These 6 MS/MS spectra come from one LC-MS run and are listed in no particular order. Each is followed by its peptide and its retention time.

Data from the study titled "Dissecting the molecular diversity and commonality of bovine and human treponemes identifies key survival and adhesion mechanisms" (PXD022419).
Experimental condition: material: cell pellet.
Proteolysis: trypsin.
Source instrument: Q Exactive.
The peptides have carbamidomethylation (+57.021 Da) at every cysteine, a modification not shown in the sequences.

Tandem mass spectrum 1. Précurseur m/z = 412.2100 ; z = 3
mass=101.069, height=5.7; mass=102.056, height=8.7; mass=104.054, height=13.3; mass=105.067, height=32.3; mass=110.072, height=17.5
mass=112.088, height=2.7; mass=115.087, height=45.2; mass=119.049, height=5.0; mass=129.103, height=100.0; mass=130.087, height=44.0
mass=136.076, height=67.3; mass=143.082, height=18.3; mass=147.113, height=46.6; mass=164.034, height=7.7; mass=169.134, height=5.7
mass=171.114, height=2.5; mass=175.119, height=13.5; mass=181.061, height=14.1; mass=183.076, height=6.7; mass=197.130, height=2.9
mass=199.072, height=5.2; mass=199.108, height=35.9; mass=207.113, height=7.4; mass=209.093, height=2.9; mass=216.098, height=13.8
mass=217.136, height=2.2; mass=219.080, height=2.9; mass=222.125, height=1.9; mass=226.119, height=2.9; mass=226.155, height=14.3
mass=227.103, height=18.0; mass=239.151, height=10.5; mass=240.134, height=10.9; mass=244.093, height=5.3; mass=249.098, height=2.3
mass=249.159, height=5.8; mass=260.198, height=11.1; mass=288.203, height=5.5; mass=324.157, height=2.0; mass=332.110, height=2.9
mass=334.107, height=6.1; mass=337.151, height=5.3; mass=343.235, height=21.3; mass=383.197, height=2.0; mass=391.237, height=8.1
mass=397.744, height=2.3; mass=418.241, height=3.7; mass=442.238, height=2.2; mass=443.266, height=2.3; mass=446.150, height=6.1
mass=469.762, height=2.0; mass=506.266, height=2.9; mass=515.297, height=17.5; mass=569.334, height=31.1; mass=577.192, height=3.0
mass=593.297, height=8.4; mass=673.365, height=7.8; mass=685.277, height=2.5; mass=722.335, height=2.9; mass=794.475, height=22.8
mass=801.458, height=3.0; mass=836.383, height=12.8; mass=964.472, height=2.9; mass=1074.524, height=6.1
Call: AAQKNESDMIK (confidence 99%)
Peaks accounted for:
| m/z | ion |
|---|---|
| 147.113 | y1 |
| 260.198 | y2 |
| 391.237 | y3 |
| 506.266 | y4 |
| 593.297 | y5 |
| 722.335 | y6 |
| 836.383 | y7 |
| 964.472 | y8 |
| 143.082 | b2 |
| 129.103 | y1-H2O |
| 130.087 | y1-NH3 |
| 1074.524 | y9-H2O |
| 115.087 | a2 |
| 332.110 | int. ESD |
| 334.107 | int. SDM |
| 442.238 | int. AQKN |
| 446.150 | int. NESD |
| 102.056 | imm. E |
| 104.054 | imm. M |
RT: 17.6 min

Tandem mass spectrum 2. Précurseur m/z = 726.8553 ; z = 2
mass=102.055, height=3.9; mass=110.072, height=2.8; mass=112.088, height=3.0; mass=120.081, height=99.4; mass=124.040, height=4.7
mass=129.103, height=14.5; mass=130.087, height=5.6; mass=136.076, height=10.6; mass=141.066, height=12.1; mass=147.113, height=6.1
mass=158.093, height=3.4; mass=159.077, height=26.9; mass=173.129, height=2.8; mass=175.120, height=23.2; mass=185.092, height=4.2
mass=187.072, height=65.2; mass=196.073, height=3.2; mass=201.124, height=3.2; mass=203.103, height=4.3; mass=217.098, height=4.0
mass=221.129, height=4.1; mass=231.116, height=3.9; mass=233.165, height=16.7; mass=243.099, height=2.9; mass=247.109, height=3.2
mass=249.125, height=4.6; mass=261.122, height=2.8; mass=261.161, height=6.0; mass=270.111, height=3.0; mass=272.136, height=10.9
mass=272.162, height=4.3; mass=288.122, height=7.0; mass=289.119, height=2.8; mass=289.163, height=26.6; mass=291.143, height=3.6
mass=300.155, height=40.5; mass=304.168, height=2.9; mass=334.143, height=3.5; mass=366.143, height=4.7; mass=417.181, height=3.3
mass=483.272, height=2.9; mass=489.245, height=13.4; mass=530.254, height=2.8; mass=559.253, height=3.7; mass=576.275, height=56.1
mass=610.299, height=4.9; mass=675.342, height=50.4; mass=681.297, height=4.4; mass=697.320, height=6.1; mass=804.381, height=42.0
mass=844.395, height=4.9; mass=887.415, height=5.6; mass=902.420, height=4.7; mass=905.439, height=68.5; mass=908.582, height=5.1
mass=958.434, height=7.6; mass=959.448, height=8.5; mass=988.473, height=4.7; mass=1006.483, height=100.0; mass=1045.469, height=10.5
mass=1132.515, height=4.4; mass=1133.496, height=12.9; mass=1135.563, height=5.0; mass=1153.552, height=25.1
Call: GELFTTEVSAENR (confidence 99%)
Peaks accounted for:
| m/z | ion |
|---|---|
| 175.120 | y1 |
| 289.163 | y2 |
| 489.245 | y4 |
| 576.275 | y5 |
| 675.342 | y6 |
| 804.381 | y7 |
| 905.439 | y8 |
| 1006.483 | y9 |
| 1153.552 | y10 |
| 187.072 | b2 |
| 300.155 | b3 |
| 158.093 | y1-NH3 |
| 272.136 | y2-NH3 |
| 559.253 | y5-NH3 |
| 887.415 | y8-H2O |
| 988.473 | y9-H2O |
| 530.254 | b5-H2O |
| 159.077 | a2 |
| 272.162 | a3 |
| 185.092 | int. TT-H2O |
| 203.103 | int. TT |
| 221.129 | int. FT-CO |
| 231.116 | int. FT-H2O |
| 233.165 | int. LF-CO |
| 249.125 | int. FT |
| 261.161 | int. LF |
| 270.111 | int. SAE-H2O |
| 288.122 | int. SAE |
| 102.055 | imm. E |
| 112.088 | imm. R-NH3 |
| 120.081 | imm. F |
RT: 43.9 min

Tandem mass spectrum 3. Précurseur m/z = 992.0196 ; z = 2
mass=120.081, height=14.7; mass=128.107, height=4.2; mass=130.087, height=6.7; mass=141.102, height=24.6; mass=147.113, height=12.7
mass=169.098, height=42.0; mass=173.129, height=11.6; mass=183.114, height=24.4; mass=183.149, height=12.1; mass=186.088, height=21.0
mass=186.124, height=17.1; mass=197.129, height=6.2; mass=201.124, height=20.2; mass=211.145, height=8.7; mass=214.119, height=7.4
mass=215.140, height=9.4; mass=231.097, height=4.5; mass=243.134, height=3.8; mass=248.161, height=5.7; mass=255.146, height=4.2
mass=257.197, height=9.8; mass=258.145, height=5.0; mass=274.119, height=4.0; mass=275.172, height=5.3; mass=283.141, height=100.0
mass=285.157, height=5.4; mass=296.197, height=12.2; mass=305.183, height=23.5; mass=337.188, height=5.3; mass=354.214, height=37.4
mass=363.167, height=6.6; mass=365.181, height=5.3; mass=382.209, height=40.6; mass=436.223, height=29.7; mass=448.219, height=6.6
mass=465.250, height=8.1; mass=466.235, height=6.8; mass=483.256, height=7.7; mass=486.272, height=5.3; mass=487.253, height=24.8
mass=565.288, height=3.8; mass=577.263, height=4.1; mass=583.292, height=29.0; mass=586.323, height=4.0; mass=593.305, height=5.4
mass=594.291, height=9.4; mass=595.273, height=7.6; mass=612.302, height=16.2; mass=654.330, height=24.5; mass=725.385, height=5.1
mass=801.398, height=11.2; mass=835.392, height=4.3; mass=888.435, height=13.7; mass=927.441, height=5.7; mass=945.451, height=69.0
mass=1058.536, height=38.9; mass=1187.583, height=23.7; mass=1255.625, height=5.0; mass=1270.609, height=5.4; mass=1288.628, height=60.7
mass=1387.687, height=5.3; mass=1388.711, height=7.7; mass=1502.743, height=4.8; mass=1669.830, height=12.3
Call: VTIPANVTEIGSFAFMGTK (confidence 99%)
Peaks accounted for:
| m/z | ion |
|---|---|
| 147.113 | y1 |
| 248.161 | y2 |
| 305.183 | y3 |
| 436.223 | y4 |
| 583.292 | y5 |
| 654.330 | y6 |
| 801.398 | y7 |
| 888.435 | y8 |
| 945.451 | y9 |
| 1058.536 | y10 |
| 1187.583 | y11 |
| 594.291 | y11 2+ |
| 1288.628 | y12 |
| 1387.687 | y13 |
| 1669.830 | y16 |
| 201.124 | b2 |
| 130.087 | y1-NH3 |
| 927.441 | y9-H2O |
| 1270.609 | y12-H2O |
| 183.114 | b2-H2O |
| 296.197 | b3-H2O |
| 173.129 | a2 |
| 141.102 | int. PA-CO |
| 169.098 | int. PA |
| 183.149 | int. IP-CO |
| 186.088 | int. AN |
| 186.124 | int. NV-CO |
| 197.129 | int. TI-H2O |
| 211.145 | int. IP |
| 214.119 | int. NV |
| 215.140 | int. TI |
| 231.097 | int. TE |
| 243.134 | int. EI |
| 258.145 | int. IGS |
| 283.141 | int. PAN |
| 285.157 | int. ANV |
| 363.167 | int. GSFA |
| 382.209 | int. PANV |
| 483.256 | int. PANVT |
| 612.302 | int. PANVTE |
| 120.081 | imm. F |
RT: 72.4 min

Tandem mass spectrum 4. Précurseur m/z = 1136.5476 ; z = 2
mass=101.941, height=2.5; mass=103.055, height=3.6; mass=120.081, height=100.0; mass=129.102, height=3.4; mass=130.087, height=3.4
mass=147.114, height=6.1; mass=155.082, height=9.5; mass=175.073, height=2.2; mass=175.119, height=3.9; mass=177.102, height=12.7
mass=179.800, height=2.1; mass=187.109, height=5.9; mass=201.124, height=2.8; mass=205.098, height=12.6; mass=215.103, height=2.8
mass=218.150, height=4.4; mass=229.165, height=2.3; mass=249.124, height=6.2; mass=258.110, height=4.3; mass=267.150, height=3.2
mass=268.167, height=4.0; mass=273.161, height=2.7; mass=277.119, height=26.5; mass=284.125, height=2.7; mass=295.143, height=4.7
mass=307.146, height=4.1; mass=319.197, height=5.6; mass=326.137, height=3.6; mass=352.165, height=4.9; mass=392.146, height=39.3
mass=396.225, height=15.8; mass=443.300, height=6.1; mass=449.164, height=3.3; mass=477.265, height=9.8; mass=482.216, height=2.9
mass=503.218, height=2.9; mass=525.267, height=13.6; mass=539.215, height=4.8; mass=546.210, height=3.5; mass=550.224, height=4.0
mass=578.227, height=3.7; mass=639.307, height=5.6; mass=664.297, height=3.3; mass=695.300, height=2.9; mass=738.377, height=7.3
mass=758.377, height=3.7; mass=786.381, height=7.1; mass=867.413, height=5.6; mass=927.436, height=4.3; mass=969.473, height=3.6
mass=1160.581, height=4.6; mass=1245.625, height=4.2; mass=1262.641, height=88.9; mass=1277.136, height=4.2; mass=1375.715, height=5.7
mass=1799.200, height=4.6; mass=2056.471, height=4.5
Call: GFFEDVSDLPGLQENFSATAK (confidence 99%)
Peaks accounted for:
| m/z | ion |
|---|---|
| 147.114 | y1 |
| 218.150 | y2 |
| 319.197 | y3 |
| 477.265 | y5 |
| 738.377 | y7 |
| 867.413 | y8 |
| 1262.641 | y12 |
| 1375.715 | y13 |
| 205.098 | b2 |
| 352.165 | b3 |
| 695.300 | b6 |
| 129.102 | y1-H2O |
| 130.087 | y1-NH3 |
| 201.124 | y2-NH3 |
| 1245.625 | y12-NH3 |
| 578.227 | b5-H2O |
| 177.102 | a2 |
| 155.082 | int. PG |
| 187.109 | int. VS |
| 215.103 | int. DV |
| 249.124 | int. FE-CO |
| 258.110 | int. QE |
| 267.150 | int. FF-CO |
| 268.167 | int. LPG |
| 277.119 | int. FE |
| 295.143 | int. FF |
| 392.146 | int. FED |
| 396.225 | int. PGLQ |
| 525.267 | int. PGLQE |
| 539.215 | int. FFED |
| 639.307 | int. PGLQEN |
| 120.081 | imm. F |
RT: 73.4 min

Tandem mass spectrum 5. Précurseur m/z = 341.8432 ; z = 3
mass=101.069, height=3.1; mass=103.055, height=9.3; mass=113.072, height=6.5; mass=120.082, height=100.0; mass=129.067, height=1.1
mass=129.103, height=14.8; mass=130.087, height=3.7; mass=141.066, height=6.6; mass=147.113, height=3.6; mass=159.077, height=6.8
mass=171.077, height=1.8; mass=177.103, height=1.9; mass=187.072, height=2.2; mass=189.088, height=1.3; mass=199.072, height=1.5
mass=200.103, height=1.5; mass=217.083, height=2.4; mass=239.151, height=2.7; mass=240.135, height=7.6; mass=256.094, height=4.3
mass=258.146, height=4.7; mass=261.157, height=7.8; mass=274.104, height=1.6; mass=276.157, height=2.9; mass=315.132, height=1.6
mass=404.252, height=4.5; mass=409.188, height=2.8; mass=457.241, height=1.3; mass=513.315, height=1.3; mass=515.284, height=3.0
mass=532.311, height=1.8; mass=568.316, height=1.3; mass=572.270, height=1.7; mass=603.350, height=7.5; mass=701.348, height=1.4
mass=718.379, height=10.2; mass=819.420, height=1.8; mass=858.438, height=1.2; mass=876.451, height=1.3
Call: FGTDAQKEK (confidence 99%)
Peaks accounted for:
| m/z | ion |
|---|---|
| 147.113 | y1 |
| 276.157 | y2 |
| 404.252 | y3 |
| 532.311 | y4 |
| 603.350 | y5 |
| 718.379 | y6 |
| 819.420 | y7 |
| 876.451 | y8 |
| 129.103 | y1-H2O |
| 130.087 | y1-NH3 |
| 258.146 | y2-H2O |
| 515.284 | y4-NH3 |
| 701.348 | y6-NH3 |
| 858.438 | y8-H2O |
| 177.103 | a2 |
| 141.066 | int. GT-H2O |
| 159.077 | int. GT |
| 187.072 | int. DA |
| 189.088 | int. TD-CO |
| 199.072 | int. TD-H2O |
| 200.103 | int. AQ |
| 217.083 | int. TD |
| 256.094 | int. GTD-H2O |
| 274.104 | int. GTD |
| 315.132 | int. DAQ |
| 457.241 | int. AQKE |
| 120.082 | imm. F |
RT: 14.7 min

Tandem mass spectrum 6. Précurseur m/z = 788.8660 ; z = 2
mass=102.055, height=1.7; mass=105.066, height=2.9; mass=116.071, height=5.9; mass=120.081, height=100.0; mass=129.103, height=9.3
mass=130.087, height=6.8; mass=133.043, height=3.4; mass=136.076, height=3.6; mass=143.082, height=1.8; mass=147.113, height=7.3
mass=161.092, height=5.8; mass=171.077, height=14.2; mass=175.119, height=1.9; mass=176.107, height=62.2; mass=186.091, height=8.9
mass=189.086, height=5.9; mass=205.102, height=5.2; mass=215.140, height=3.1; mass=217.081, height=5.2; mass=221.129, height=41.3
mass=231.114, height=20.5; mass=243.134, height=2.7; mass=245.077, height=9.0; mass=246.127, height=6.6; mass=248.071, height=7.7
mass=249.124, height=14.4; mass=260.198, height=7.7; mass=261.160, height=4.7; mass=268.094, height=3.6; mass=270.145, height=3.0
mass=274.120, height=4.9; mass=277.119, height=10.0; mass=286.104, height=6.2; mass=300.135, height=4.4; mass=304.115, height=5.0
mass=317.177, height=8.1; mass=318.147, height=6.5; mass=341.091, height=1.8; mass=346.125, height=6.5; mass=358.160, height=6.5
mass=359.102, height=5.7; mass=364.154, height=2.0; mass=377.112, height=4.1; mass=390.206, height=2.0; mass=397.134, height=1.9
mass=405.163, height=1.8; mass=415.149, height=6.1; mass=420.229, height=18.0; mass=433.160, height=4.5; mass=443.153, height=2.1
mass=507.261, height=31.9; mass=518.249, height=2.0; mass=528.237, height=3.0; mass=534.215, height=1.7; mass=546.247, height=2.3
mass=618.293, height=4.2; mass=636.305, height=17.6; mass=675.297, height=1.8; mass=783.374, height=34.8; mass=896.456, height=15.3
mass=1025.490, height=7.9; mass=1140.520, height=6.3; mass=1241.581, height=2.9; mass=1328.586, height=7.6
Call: FTSTDELFESCIK (confidence 99%)
Peaks accounted for:
| m/z | ion |
|---|---|
| 147.113 | y1 |
| 260.198 | y2 |
| 420.229 | y3 |
| 507.261 | y4 |
| 636.305 | y5 |
| 783.374 | y6 |
| 896.456 | y7 |
| 1025.490 | y8 |
| 1140.520 | y9 |
| 1241.581 | y10 |
| 249.124 | b2 |
| 129.103 | y1-H2O |
| 130.087 | y1-NH3 |
| 618.293 | y5-H2O |
| 231.114 | b2-H2O |
| 318.147 | b3-H2O |
| 534.215 | b5-H2O |
| 221.129 | a2 |
| 161.092 | int. TS-CO |
| 171.077 | int. TS-H2O |
| 189.086 | int. TS |
| 215.140 | int. EL-CO |
| 217.081 | int. TD |
| 243.134 | int. EL |
| 245.077 | int. DE |
| 246.127 | int. CI-CO |
| 248.071 | int. SC |
| 261.160 | int. LF |
| 274.120 | int. CI |
| 277.119 | int. FE |
| 286.104 | int. STD-H2O |
| 304.115 | int. STD |
| 346.125 | int. TDE |
| 358.160 | int. DEL |
| 359.102 | int. ESC-H2O |
| 364.154 | int. FES |
| 377.112 | int. ESC |
| 390.206 | int. ELF |
| 405.163 | int. TSTD |
| 433.160 | int. STDE |
| 102.055 | imm. E |
| 120.081 | imm. F |
| 133.043 | imm. C(cam) |
RT: 55.1 min